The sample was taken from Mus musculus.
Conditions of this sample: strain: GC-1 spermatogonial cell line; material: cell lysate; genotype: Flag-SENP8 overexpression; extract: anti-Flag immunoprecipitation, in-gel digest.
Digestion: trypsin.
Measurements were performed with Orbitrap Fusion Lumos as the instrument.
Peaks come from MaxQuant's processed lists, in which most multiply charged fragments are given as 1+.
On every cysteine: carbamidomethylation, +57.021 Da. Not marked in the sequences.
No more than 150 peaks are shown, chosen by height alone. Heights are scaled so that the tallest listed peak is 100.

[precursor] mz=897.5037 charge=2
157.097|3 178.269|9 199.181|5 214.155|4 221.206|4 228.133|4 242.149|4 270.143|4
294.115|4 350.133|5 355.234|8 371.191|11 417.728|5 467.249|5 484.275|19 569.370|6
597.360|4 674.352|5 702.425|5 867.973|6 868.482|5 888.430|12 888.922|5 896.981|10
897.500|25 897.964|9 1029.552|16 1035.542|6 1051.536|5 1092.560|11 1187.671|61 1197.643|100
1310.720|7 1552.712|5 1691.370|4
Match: ILQELPAPLLDDNSKK
Estimated probability: 90%
Backbone bonds with an ion: 4 of 15 | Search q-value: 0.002 | Organism: Mus musculus
Assigned peaks:
a2	199.181
int(LQ-CO)	214.155
int(LQ)	242.149
b3	355.234
int(LQE)	371.191
b4-NH3	467.249
b4	484.275
b5	597.360
precursor++	897.500
y9	1029.552
y11	1197.643
y12	1310.720